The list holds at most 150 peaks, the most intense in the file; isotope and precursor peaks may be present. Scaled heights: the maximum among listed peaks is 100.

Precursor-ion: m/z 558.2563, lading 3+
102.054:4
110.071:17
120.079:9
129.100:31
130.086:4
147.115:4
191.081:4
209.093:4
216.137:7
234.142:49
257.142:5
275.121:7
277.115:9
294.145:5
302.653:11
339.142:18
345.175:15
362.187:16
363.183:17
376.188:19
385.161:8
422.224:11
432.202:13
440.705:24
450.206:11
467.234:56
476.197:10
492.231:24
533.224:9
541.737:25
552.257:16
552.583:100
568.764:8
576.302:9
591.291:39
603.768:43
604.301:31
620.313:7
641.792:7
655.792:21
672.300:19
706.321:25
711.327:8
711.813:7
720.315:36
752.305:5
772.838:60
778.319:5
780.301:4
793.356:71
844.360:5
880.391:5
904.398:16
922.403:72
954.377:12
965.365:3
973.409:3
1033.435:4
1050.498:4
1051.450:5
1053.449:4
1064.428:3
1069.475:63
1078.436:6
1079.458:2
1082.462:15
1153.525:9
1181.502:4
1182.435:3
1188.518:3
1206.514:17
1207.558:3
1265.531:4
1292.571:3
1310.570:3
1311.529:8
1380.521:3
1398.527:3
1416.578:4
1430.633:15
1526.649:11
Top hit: KNSHHFESDVEESK
Confidence: 0.99
Chemical formula: C70H105N21O27
Backbone bonds with an ion: 13 of 13
Precursor neutral mass: 1671.747 Da
Residues the ladder does not order: none
Ions assigned: 552.58 parent-NH3 3+; 922.40 y8; 793.36 y7; 1069.48 y9; 772.84 y13 2+; 467.23 b4; 234.14 y2; 603.77 y10 2+; 591.29 y5; 720.32 b12 2+; 604.30 b5; 541.74 b9 2+; 706.32 y6; 440.71 b7 2+; 492.23 y4; 655.79 b11 2+; 376.19 b6 2+; 672.30 y11 2+; 339.14 internal-NSH; 110.07 imm H; 363.18 y3; 1206.51 y10; 552.26 parent-H2O 3+; 904.40 y8-H2O; 1430.63 y12; 345.18 y3-H2O; 1082.46 b9; 432.20 b7-NH3 2+; 450.21 b4-NH3; 302.65 b5 2+; 1526.65 b13; 476.20 internal-NSHH; 576.30 a5; 120.08 imm F; 533.22 b9-NH3 2+; 216.14 y2-H2O; 711.81 b12-NH3 2+; 880.39 b7; 1051.45 y9-H2O; 102.05 imm E; 130.09 y1-NH3; 147.12 y1; 1188.52 y10-H2O; 1292.57 b11-H2O; 1310.57 b11

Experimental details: Sample species: Sus scrofa domesticus. Recorded for this sample: material: spermatozoa. The protein sample was treated with trypsin for digestion. Note that the instrument was TripleTOF 5600.